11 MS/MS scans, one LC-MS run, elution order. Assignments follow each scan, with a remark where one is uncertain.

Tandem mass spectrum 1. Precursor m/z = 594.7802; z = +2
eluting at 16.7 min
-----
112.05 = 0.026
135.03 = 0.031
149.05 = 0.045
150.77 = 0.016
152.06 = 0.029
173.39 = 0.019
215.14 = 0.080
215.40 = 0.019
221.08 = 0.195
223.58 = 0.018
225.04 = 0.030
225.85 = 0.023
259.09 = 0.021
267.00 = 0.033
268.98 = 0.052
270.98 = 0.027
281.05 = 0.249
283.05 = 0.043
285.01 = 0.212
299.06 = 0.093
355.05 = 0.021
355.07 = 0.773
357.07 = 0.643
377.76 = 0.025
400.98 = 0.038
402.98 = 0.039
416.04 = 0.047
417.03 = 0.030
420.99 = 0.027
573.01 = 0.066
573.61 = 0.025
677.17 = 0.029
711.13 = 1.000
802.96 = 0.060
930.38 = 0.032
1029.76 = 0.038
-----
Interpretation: none found

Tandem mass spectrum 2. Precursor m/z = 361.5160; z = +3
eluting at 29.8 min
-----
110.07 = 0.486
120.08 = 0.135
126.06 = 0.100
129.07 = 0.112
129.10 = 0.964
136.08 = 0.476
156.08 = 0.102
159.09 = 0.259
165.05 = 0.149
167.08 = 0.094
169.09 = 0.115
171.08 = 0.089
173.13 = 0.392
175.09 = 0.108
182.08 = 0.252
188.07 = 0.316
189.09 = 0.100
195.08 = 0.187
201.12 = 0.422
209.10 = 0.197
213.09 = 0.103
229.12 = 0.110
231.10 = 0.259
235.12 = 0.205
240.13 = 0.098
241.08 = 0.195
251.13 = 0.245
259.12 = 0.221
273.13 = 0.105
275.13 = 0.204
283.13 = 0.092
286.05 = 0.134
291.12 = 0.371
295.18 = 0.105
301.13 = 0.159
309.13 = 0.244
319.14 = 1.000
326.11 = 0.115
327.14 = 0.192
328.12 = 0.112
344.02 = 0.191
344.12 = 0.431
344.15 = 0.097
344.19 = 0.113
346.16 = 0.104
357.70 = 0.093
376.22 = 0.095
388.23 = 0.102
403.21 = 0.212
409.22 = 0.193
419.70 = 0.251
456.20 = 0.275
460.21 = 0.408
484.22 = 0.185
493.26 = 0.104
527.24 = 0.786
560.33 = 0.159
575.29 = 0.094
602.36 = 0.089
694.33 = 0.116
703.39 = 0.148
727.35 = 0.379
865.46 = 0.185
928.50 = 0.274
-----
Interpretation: no peptide assigned

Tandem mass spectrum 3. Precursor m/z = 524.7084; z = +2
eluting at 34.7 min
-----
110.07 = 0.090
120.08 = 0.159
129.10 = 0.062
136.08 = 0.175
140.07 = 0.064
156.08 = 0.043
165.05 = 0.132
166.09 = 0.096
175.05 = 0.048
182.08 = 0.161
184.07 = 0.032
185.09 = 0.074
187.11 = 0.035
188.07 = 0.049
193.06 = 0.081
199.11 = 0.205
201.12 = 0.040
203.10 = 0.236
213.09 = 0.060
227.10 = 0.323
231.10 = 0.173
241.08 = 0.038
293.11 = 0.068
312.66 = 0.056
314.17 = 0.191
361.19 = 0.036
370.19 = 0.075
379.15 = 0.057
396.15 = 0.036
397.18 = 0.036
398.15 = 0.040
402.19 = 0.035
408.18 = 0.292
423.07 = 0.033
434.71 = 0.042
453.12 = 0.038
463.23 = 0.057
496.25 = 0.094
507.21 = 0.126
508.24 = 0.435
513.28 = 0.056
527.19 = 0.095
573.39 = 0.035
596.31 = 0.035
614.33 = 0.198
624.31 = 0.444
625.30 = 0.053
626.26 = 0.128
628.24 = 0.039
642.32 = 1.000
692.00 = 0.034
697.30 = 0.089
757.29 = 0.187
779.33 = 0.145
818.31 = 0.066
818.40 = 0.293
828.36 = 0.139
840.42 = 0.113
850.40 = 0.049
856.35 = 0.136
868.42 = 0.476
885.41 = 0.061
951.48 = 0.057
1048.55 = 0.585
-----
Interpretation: TEMEHEVAC
Estimated confidence: 55%
Lower-ranked matches: something else - 45%
Labelled peaks:
-----
110.07 = 0.090 = Imm-H
120.08 = 0.159 = n/a
129.10 = 0.062 = n/a
136.08 = 0.175 = n/a
140.07 = 0.064 = n/a
156.08 = 0.043 = n/a
165.05 = 0.132 = n/a
166.09 = 0.096 = n/a
175.05 = 0.048 = y2-H2O
182.08 = 0.161 = n/a
184.07 = 0.032 = n/a
185.09 = 0.074 = n/a
187.11 = 0.035 = n/a
188.07 = 0.049 = n/a
193.06 = 0.081 = y2
199.11 = 0.205 = n/a
201.12 = 0.040 = n/a
203.10 = 0.236 = a2
213.09 = 0.060 = b2-H2O
227.10 = 0.323 = n/a
231.10 = 0.173 = b2
241.08 = 0.038 = n/a
293.11 = 0.068 = n/a
312.66 = 0.056 = n/a
314.17 = 0.191 = n/a
361.19 = 0.036 = n/a
370.19 = 0.075 = n/a
379.15 = 0.057 = b6^2
396.15 = 0.036 = n/a
397.18 = 0.036 = n/a
398.15 = 0.040 = n/a
402.19 = 0.035 = n/a
408.18 = 0.292 = n/a
423.07 = 0.033 = n/a
434.71 = 0.042 = n/a
453.12 = 0.038 = n/a
463.23 = 0.057 = n/a
496.25 = 0.094 = n/a
507.21 = 0.126 = n/a
508.24 = 0.435 = n/a
513.28 = 0.056 = n/a
527.19 = 0.095 = n/a
573.39 = 0.035 = n/a
596.31 = 0.035 = n/a
614.33 = 0.198 = n/a
624.31 = 0.444 = n/a
625.30 = 0.053 = n/a
626.26 = 0.128 = n/a
628.24 = 0.039 = b5
642.32 = 1.000 = n/a
692.00 = 0.034 = n/a
697.30 = 0.089 = n/a
757.29 = 0.187 = b6
779.33 = 0.145 = n/a
818.31 = 0.066 = y7
818.40 = 0.293 = n/a
828.36 = 0.139 = a7
840.42 = 0.113 = n/a
850.40 = 0.049 = n/a
856.35 = 0.136 = b7
868.42 = 0.476 = n/a
885.41 = 0.061 = n/a
951.48 = 0.057 = n/a
1048.55 = 0.585 = n/a
-----

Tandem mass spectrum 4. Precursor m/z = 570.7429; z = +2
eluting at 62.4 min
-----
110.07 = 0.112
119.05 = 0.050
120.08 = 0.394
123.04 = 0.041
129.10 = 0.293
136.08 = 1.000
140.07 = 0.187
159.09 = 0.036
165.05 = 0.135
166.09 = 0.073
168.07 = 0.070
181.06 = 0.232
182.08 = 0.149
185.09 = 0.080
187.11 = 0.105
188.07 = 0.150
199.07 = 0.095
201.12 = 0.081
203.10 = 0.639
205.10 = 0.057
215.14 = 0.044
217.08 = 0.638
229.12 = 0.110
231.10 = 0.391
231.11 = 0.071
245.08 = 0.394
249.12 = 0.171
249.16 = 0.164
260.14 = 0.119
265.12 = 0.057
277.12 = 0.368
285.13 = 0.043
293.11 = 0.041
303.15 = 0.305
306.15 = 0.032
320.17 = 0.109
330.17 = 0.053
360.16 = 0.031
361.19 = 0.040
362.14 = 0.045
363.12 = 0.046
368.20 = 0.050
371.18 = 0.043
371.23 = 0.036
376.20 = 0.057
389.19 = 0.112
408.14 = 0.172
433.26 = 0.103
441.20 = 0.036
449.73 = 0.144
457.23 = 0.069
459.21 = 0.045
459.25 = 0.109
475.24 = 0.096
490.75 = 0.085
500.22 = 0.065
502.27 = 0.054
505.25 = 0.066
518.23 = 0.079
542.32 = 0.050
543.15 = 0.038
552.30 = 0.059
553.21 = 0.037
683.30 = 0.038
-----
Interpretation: not identified

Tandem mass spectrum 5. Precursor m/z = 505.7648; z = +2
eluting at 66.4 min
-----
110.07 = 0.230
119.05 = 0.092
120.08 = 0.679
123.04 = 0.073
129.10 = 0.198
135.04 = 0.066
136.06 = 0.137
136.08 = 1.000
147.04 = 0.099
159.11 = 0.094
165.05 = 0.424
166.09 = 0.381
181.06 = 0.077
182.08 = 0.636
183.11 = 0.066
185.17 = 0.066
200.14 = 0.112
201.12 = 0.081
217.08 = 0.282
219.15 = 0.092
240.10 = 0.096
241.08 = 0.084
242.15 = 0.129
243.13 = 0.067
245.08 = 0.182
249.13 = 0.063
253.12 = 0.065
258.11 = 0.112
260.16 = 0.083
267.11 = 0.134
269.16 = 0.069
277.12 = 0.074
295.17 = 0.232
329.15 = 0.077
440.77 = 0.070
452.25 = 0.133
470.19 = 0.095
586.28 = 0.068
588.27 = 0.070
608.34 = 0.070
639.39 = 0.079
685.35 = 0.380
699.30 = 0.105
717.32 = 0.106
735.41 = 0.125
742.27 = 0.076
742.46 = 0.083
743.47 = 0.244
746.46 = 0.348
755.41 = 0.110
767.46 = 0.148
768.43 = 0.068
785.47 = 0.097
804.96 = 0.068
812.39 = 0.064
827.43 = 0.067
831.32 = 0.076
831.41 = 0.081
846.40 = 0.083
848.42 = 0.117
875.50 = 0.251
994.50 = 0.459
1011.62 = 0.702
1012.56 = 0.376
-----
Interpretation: none found

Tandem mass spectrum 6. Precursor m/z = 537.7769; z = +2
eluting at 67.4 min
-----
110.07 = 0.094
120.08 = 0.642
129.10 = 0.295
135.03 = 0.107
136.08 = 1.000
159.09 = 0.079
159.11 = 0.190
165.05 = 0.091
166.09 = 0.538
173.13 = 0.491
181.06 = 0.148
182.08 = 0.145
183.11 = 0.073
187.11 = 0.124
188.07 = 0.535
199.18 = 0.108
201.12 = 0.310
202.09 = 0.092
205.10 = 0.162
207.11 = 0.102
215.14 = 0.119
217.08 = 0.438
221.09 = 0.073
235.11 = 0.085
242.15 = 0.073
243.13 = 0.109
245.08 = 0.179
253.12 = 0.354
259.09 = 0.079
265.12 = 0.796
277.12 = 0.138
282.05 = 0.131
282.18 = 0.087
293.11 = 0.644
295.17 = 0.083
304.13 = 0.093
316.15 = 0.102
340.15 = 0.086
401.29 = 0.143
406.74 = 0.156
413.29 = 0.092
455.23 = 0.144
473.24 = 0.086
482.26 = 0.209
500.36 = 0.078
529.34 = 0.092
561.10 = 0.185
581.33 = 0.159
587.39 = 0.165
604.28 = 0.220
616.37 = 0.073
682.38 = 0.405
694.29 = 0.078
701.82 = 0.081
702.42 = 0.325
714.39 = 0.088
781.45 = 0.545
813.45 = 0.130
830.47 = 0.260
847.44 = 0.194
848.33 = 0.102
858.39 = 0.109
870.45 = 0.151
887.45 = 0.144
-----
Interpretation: DEQDSVRLL
Estimated confidence: 90%
Formula: C44H75N13O18 | Precursor mass error: +3.7 ppm | Intensity explained: 14%
Labelled peaks:
-----
110.07 = 0.094 = n/a
120.08 = 0.642 = n/a
129.10 = 0.295 = n/a
135.03 = 0.107 = n/a
136.08 = 1.000 = n/a
159.09 = 0.079 = n/a
159.11 = 0.190 = n/a
165.05 = 0.091 = n/a
166.09 = 0.538 = n/a
173.13 = 0.491 = n/a
181.06 = 0.148 = n/a
182.08 = 0.145 = n/a
183.11 = 0.073 = n/a
187.11 = 0.124 = n/a
188.07 = 0.535 = n/a
199.18 = 0.108 = n/a
201.12 = 0.310 = n/a
202.09 = 0.092 = n/a
205.10 = 0.162 = n/a
207.11 = 0.102 = n/a
215.14 = 0.119 = n/a
217.08 = 0.438 = a2
221.09 = 0.073 = n/a
235.11 = 0.085 = n/a
242.15 = 0.073 = n/a
243.13 = 0.109 = n/a
245.08 = 0.179 = b2
253.12 = 0.354 = n/a
259.09 = 0.079 = n/a
265.12 = 0.796 = n/a
277.12 = 0.138 = n/a
282.05 = 0.131 = n/a
282.18 = 0.087 = n/a
293.11 = 0.644 = n/a
295.17 = 0.083 = n/a
304.13 = 0.093 = n/a
316.15 = 0.102 = n/a
340.15 = 0.086 = n/a
401.29 = 0.143 = y3
406.74 = 0.156 = y7-H2O^2
413.29 = 0.092 = n/a
455.23 = 0.144 = n/a
473.24 = 0.086 = n/a
482.26 = 0.209 = n/a
500.36 = 0.078 = y4
529.34 = 0.092 = n/a
561.10 = 0.185 = n/a
581.33 = 0.159 = n/a
587.39 = 0.165 = y5
604.28 = 0.220 = n/a
616.37 = 0.073 = n/a
682.38 = 0.405 = n/a
694.29 = 0.078 = n/a
701.82 = 0.081 = n/a
702.42 = 0.325 = y6
714.39 = 0.088 = n/a
781.45 = 0.545 = n/a
813.45 = 0.130 = y7-NH3
830.47 = 0.260 = y7
847.44 = 0.194 = n/a
848.33 = 0.102 = n/a
858.39 = 0.109 = n/a
870.45 = 0.151 = n/a
887.45 = 0.144 = n/a
-----
Probable second peptide in the scan: YEVTVKTSF [z=2] - 166.09 is y1, 253.12 is y2, 293.11 is b2, 482.26 is y4, 581.33 is y5, 682.38 is y6, 781.45 is y7

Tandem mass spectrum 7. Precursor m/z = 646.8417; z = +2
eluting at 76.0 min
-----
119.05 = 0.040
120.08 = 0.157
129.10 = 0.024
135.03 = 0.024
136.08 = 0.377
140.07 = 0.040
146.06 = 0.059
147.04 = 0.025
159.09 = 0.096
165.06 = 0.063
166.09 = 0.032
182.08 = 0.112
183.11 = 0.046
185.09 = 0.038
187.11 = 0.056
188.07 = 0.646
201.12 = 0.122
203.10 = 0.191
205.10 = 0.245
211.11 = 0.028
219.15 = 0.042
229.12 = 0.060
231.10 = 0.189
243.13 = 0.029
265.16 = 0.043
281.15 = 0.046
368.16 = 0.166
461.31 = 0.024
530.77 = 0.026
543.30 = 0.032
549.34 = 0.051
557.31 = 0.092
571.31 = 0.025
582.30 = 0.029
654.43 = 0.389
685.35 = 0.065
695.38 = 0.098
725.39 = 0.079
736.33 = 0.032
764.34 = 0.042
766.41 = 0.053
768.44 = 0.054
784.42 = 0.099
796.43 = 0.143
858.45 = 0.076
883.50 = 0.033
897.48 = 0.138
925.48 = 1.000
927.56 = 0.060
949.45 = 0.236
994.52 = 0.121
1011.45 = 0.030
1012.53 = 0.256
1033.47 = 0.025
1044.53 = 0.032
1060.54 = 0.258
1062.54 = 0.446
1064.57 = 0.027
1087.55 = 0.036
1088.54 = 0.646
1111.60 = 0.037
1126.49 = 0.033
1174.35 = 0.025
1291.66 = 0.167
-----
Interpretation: EVVNKDVLDVY
Estimated confidence: 90%
Formula: C58H93N13O20 | Precursor mass error: +2.2 ppm | Intensity explained: 18% | Protein's organism: Homo sapiens
Labelled peaks:
-----
119.05 = 0.040 = n/a
120.08 = 0.157 = n/a
129.10 = 0.024 = n/a
135.03 = 0.024 = n/a
136.08 = 0.377 = Imm-Y
140.07 = 0.040 = n/a
146.06 = 0.059 = n/a
147.04 = 0.025 = n/a
159.09 = 0.096 = n/a
165.06 = 0.063 = n/a
166.09 = 0.032 = n/a
182.08 = 0.112 = y1
183.11 = 0.046 = n/a
185.09 = 0.038 = n/a
187.11 = 0.056 = n/a
188.07 = 0.646 = n/a
201.12 = 0.122 = a2
203.10 = 0.191 = n/a
205.10 = 0.245 = n/a
211.11 = 0.028 = b2-H2O
219.15 = 0.042 = n/a
229.12 = 0.060 = b2
231.10 = 0.189 = n/a
243.13 = 0.029 = n/a
265.16 = 0.043 = n/a
281.15 = 0.046 = y2
368.16 = 0.166 = n/a
461.31 = 0.024 = n/a
530.77 = 0.026 = n/a
543.30 = 0.032 = n/a
549.34 = 0.051 = n/a
557.31 = 0.092 = n/a
571.31 = 0.025 = n/a
582.30 = 0.029 = n/a
654.43 = 0.389 = n/a
685.35 = 0.065 = b6
695.38 = 0.098 = n/a
725.39 = 0.079 = n/a
736.33 = 0.032 = n/a
764.34 = 0.042 = n/a
766.41 = 0.053 = b7-H2O
768.44 = 0.054 = n/a
784.42 = 0.099 = b7
796.43 = 0.143 = n/a
858.45 = 0.076 = n/a
883.50 = 0.033 = n/a
897.48 = 0.138 = n/a
925.48 = 1.000 = n/a
927.56 = 0.060 = n/a
949.45 = 0.236 = n/a
994.52 = 0.121 = b9-H2O
1011.45 = 0.030 = n/a
1012.53 = 0.256 = b9
1033.47 = 0.025 = n/a
1044.53 = 0.032 = n/a
1060.54 = 0.258 = n/a
1062.54 = 0.446 = n/a
1064.57 = 0.027 = y9
1087.55 = 0.036 = n/a
1088.54 = 0.646 = n/a
1111.60 = 0.037 = b10
1126.49 = 0.033 = n/a
1174.35 = 0.025 = n/a
1291.66 = 0.167 = n/a
-----
Probable second peptide in the scan: TELGRPAAEYW [z=2] - 205.10 is y1, 231.10 is b2, 368.16 is y2, 557.31 is b5, 725.39 is b7, 736.33 is y6, 796.43 is b8, 925.48 is b9, 949.45 is y8, 1062.54 is y9, 1088.54 is b10

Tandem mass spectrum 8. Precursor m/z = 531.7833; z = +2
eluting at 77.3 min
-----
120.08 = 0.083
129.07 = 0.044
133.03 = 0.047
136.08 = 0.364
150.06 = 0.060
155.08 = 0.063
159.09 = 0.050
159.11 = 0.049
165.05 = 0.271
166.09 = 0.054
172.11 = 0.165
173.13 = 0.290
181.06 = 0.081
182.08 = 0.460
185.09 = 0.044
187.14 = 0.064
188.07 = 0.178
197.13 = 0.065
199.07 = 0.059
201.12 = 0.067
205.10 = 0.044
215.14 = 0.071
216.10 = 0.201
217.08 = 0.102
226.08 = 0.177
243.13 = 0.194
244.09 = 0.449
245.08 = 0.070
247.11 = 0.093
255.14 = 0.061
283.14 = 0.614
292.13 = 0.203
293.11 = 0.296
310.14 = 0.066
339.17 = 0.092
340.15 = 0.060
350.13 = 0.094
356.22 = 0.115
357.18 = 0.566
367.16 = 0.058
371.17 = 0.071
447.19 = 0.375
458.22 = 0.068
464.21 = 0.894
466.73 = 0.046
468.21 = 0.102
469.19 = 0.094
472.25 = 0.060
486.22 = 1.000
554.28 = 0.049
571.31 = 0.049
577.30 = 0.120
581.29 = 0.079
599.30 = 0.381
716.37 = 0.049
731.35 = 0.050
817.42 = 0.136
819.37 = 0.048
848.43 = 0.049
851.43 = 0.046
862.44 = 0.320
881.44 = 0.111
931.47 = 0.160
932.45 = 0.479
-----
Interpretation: SLDRPFTNL
Estimated confidence: 75%
Lower-ranked matches: something else - 25%
Labelled peaks:
-----
120.08 = 0.083 = Imm-F
129.07 = 0.044 = n/a
133.03 = 0.047 = n/a
136.08 = 0.364 = n/a
150.06 = 0.060 = n/a
155.08 = 0.063 = n/a
159.09 = 0.050 = n/a
159.11 = 0.049 = n/a
165.05 = 0.271 = n/a
166.09 = 0.054 = n/a
172.11 = 0.165 = n/a
173.13 = 0.290 = a2
181.06 = 0.081 = n/a
182.08 = 0.460 = n/a
185.09 = 0.044 = n/a
187.14 = 0.064 = n/a
188.07 = 0.178 = n/a
197.13 = 0.065 = n/a
199.07 = 0.059 = n/a
201.12 = 0.067 = b2
205.10 = 0.044 = n/a
215.14 = 0.071 = n/a
216.10 = 0.201 = n/a
217.08 = 0.102 = n/a
226.08 = 0.177 = n/a
243.13 = 0.194 = n/a
244.09 = 0.449 = n/a
245.08 = 0.070 = n/a
247.11 = 0.093 = n/a
255.14 = 0.061 = n/a
283.14 = 0.614 = n/a
292.13 = 0.203 = n/a
293.11 = 0.296 = n/a
310.14 = 0.066 = n/a
339.17 = 0.092 = n/a
340.15 = 0.060 = n/a
350.13 = 0.094 = n/a
356.22 = 0.115 = n/a
357.18 = 0.566 = n/a
367.16 = 0.058 = n/a
371.17 = 0.071 = n/a
447.19 = 0.375 = n/a
458.22 = 0.068 = n/a
464.21 = 0.894 = n/a
466.73 = 0.046 = n/a
468.21 = 0.102 = n/a
469.19 = 0.094 = n/a
472.25 = 0.060 = b4
486.22 = 1.000 = n/a
554.28 = 0.049 = n/a
571.31 = 0.049 = n/a
577.30 = 0.120 = n/a
581.29 = 0.079 = n/a
599.30 = 0.381 = n/a
716.37 = 0.049 = b6
731.35 = 0.050 = n/a
817.42 = 0.136 = b7
819.37 = 0.048 = n/a
848.43 = 0.049 = n/a
851.43 = 0.046 = n/a
862.44 = 0.320 = y7
881.44 = 0.111 = n/a
931.47 = 0.160 = b8
932.45 = 0.479 = n/a
-----
Probable second peptide in the scan: NELEIPGQY [z=2] - 182.08 is y1, 244.09 is b2, 310.14 is y2, 357.18 is b3, 367.16 is y3, 464.21 is y4, 486.22 is b4, 577.30 is y5, 599.30 is b5, 881.44 is b8

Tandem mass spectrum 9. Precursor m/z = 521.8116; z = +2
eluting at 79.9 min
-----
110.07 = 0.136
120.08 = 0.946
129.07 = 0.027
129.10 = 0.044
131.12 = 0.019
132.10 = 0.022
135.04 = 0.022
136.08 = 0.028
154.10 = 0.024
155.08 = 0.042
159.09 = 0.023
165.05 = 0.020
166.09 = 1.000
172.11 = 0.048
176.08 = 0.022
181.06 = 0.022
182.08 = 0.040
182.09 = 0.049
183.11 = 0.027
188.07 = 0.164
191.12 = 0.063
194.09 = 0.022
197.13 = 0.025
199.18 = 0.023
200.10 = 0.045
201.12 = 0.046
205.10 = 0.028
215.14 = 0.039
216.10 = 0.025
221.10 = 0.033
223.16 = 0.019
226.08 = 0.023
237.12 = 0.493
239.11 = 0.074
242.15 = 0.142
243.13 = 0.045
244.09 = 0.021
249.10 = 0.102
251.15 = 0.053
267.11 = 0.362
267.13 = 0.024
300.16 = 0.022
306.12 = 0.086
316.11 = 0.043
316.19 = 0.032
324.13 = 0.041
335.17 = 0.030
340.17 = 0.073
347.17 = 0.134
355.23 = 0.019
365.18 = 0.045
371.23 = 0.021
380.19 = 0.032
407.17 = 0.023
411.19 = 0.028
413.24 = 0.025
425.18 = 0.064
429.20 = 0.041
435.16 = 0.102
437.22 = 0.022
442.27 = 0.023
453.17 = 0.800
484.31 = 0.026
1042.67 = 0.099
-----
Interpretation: unassigned

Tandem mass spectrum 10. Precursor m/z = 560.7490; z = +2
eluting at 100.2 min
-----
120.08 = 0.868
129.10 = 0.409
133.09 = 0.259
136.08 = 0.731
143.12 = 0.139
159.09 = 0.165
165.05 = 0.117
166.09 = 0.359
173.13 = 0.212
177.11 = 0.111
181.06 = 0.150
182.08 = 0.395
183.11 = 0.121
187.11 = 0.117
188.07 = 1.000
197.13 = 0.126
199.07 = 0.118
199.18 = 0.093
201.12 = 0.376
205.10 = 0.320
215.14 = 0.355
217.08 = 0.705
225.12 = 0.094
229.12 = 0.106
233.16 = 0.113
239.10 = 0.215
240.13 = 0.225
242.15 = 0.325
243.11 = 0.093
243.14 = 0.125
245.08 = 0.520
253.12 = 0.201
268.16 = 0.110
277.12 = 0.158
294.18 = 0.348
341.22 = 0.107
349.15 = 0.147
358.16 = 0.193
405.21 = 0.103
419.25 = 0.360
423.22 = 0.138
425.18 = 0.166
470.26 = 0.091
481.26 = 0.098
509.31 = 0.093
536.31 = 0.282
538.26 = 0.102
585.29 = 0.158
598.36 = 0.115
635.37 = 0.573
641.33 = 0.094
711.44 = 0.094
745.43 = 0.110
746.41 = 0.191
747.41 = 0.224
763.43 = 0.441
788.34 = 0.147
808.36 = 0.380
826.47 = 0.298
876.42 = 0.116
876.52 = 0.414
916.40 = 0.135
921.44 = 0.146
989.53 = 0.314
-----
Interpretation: DTAHIFCQW
Estimated confidence: 80%
Lower-ranked matches: something else - 20%
Labelled peaks:
-----
120.08 = 0.868 = Imm-F
129.10 = 0.409 = n/a
133.09 = 0.259 = n/a
136.08 = 0.731 = n/a
143.12 = 0.139 = n/a
159.09 = 0.165 = Imm-W
165.05 = 0.117 = n/a
166.09 = 0.359 = n/a
173.13 = 0.212 = n/a
177.11 = 0.111 = n/a
181.06 = 0.150 = n/a
182.08 = 0.395 = n/a
183.11 = 0.121 = n/a
187.11 = 0.117 = n/a
188.07 = 1.000 = n/a
197.13 = 0.126 = n/a
199.07 = 0.118 = b2-H2O
199.18 = 0.093 = n/a
201.12 = 0.376 = n/a
205.10 = 0.320 = y1
215.14 = 0.355 = n/a
217.08 = 0.705 = b2
225.12 = 0.094 = n/a
229.12 = 0.106 = n/a
233.16 = 0.113 = n/a
239.10 = 0.215 = n/a
240.13 = 0.225 = n/a
242.15 = 0.325 = n/a
243.11 = 0.093 = n/a
243.14 = 0.125 = n/a
245.08 = 0.520 = n/a
253.12 = 0.201 = n/a
268.16 = 0.110 = n/a
277.12 = 0.158 = n/a
294.18 = 0.348 = n/a
341.22 = 0.107 = n/a
349.15 = 0.147 = n/a
358.16 = 0.193 = n/a
405.21 = 0.103 = n/a
419.25 = 0.360 = n/a
423.22 = 0.138 = n/a
425.18 = 0.166 = b4
470.26 = 0.091 = n/a
481.26 = 0.098 = n/a
509.31 = 0.093 = n/a
536.31 = 0.282 = n/a
538.26 = 0.102 = b5
585.29 = 0.158 = n/a
598.36 = 0.115 = n/a
635.37 = 0.573 = n/a
641.33 = 0.094 = n/a
711.44 = 0.094 = n/a
745.43 = 0.110 = n/a
746.41 = 0.191 = n/a
747.41 = 0.224 = n/a
763.43 = 0.441 = n/a
788.34 = 0.147 = b7
808.36 = 0.380 = n/a
826.47 = 0.298 = n/a
876.42 = 0.116 = n/a
876.52 = 0.414 = n/a
916.40 = 0.135 = b8
921.44 = 0.146 = n/a
989.53 = 0.314 = n/a
-----
Probable second peptide in the scan: DELQVLEKF [z=2] - 166.09 is y1, 245.08 is b2, 294.18 is y2, 358.16 is b3, 423.22 is y3, 536.31 is y4, 585.29 is b5, 635.37 is y5, 763.43 is y6, 876.52 is y7

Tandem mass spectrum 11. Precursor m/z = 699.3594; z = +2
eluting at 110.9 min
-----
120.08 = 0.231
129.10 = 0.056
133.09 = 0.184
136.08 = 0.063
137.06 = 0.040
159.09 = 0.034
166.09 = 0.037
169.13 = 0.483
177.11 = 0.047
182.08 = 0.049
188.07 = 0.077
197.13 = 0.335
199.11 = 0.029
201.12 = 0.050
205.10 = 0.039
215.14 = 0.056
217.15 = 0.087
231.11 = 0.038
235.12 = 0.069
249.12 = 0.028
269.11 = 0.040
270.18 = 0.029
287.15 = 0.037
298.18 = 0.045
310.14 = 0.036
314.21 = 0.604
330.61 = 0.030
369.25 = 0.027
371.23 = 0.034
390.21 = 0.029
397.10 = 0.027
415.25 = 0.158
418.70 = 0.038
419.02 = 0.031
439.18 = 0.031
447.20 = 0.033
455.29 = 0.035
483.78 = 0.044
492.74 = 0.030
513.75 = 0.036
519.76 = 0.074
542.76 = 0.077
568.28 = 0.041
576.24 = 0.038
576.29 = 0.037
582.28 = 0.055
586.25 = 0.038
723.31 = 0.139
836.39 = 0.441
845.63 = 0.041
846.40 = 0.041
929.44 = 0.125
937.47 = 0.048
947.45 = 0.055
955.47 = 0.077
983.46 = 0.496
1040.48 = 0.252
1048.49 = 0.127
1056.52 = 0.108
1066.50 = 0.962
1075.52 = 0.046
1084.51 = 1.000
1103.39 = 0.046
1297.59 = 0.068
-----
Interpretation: HPPDEFLFTPVV
Estimated confidence: 98%
Formula: C68H96N14O18 | Precursor mass error: +1.1 ppm | Intensity explained: 72% | Protein's organism: Homo sapiens
Labelled peaks:
-----
120.08 = 0.231 = Imm-F
129.10 = 0.056 = n/a
133.09 = 0.184 = n/a
136.08 = 0.063 = n/a
137.06 = 0.040 = n/a
159.09 = 0.034 = n/a
166.09 = 0.037 = n/a
169.13 = 0.483 = internal PV-CO
177.11 = 0.047 = n/a
182.08 = 0.049 = n/a
188.07 = 0.077 = n/a
197.13 = 0.335 = internal PV
199.11 = 0.029 = internal TP
201.12 = 0.050 = n/a
205.10 = 0.039 = n/a
215.14 = 0.056 = n/a
217.15 = 0.087 = y2
231.11 = 0.038 = internal FT-H2O
235.12 = 0.069 = b2
249.12 = 0.028 = internal FT
269.11 = 0.040 = n/a
270.18 = 0.029 = n/a
287.15 = 0.037 = n/a
298.18 = 0.045 = internal TPV
310.14 = 0.036 = internal PPD
314.21 = 0.604 = y3
330.61 = 0.030 = n/a
369.25 = 0.027 = n/a
371.23 = 0.034 = n/a
390.21 = 0.029 = n/a
397.10 = 0.027 = n/a
415.25 = 0.158 = y4
418.70 = 0.038 = b7^2
419.02 = 0.031 = n/a
439.18 = 0.031 = internal PPDE
447.20 = 0.033 = b4
455.29 = 0.035 = n/a
483.78 = 0.044 = n/a
492.74 = 0.030 = n/a
513.75 = 0.036 = n/a
519.76 = 0.074 = n/a
542.76 = 0.077 = b9^2
568.28 = 0.041 = n/a
576.24 = 0.038 = b5
576.29 = 0.037 = n/a
582.28 = 0.055 = b10-H2O^2
586.25 = 0.038 = internal PPDEF
723.31 = 0.139 = b6
836.39 = 0.441 = b7
845.63 = 0.041 = n/a
846.40 = 0.041 = n/a
929.44 = 0.125 = n/a
937.47 = 0.048 = n/a
947.45 = 0.055 = n/a
955.47 = 0.077 = a8
983.46 = 0.496 = b8
1040.48 = 0.252 = n/a
1048.49 = 0.127 = n/a
1056.52 = 0.108 = a9
1066.50 = 0.962 = b9-H2O
1075.52 = 0.046 = n/a
1084.51 = 1.000 = b9
1103.39 = 0.046 = n/a
1297.59 = 0.068 = n/a
-----

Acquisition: The sample under study is from Homo sapiens. Recorded for this sample: material: primary tumor tissue (large intestine); clinical group: colorectal adenocarcinoma; extract: HLA class I peptides (W6/32 immunoprecipitation). The peptides under study were measured in the absence of a protease digestion step. Data were collected on Orbitrap Ascend.